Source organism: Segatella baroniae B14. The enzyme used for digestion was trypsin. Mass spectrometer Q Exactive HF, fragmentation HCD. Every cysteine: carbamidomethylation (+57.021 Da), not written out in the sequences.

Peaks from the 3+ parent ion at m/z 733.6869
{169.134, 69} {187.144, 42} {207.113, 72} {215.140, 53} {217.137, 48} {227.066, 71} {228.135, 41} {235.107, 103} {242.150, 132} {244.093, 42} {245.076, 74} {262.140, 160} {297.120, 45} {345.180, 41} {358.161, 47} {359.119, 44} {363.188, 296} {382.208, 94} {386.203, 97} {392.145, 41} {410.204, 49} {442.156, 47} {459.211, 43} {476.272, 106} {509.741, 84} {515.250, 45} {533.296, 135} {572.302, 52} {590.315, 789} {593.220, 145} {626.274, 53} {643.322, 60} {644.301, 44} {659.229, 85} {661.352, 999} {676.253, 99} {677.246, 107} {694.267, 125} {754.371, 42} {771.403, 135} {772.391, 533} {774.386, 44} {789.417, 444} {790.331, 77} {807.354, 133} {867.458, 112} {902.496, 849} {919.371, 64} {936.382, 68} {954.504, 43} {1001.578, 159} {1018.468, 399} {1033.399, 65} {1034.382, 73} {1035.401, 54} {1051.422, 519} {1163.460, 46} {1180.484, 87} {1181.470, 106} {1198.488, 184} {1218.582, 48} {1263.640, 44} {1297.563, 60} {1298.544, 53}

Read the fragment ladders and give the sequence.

Since the precursor at m/z 733.6869 has charge 3+, its neutral mass is 2198.039 Da.

y series (read from the C-terminus; start 19.018, water plus a proton):
y2 262.140: +243.122 = tentatively D + K, or R + S, order unknown
y3 363.188: +101.048 = T
y4 476.272: +113.084 = L/I
y5 533.296: +57.024 = G
y6 590.315: +57.019 = G
y7 661.352: +71.037 = A
y8 789.417: +128.065 = Q
y9 902.496: +113.079 = L/I
y10 1001.578: +99.082 = V
Spacing between the final y ion and MH+: 1197.47 = unidentified residues

From a start of one proton (1.007), the b ions read from the N-terminal end:
b2 235.107: +234.100 = tentatively A + Y, or F + S, or H + P, order unknown
b ion 593.220: +358.113 = unidentified residues
b ion 694.267: +101.047 = T
b ion 807.354: +113.087 = L/I
b ion 936.382: +129.028 = E
b ion 1051.422: +115.040 = D
b ion 1198.488: +147.066 = F
b ion 1297.563: +99.075 = V

Putting the steps together: [234.100][358.113]TLEDFVLQAGGLT[243.122]. This is not a full sequence. Read L as L or I.

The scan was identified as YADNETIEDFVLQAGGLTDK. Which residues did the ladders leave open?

234.100 = YA (calculated 234.100)
358.113 = DNE (calculated 358.112)
243.122 = DK (calculated 243.122)
Calculated mass 2198.038 Da; observed 2198.039 Da.

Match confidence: secure
Marked peaks: {"internal-TI-CO": 187.144, "a2": 207.113, "internal-TI": 215.140, "internal-ED-H2O": 227.066, "internal-GGL": 228.135, "b2": 235.107, "internal-LQ": 242.150, "internal-NE": 244.093, "internal-ED": 245.076, "y2": 262.140, "y3-H2O": 345.180, "internal-IED": 358.161, "internal-DNE": 359.119, "y3": 363.188, "y8-H2O^2+": 386.203, "internal-EDF": 392.145, "internal-TIED": 459.211, "y4": 476.272, "y5": 533.296, "y6-H2O": 572.302, "y6": 590.315, "b5": 593.220, "y7": 661.352, "b6-H2O": 676.253, "b6-NH3": 677.246, "b6": 694.267, "y8-H2O": 771.403, "y8-NH3": 772.391, "y8": 789.417, "b7-NH3": 790.331, "b7": 807.354, "y9": 902.496, "b8-NH3": 919.371, "b8": 936.382, "y10": 1001.578, "b9-H2O": 1033.399, "b9-NH3": 1034.382, "b9": 1051.422, "b10-H2O": 1180.484, "b10-NH3": 1181.470, "b10": 1198.488, "b11": 1297.563}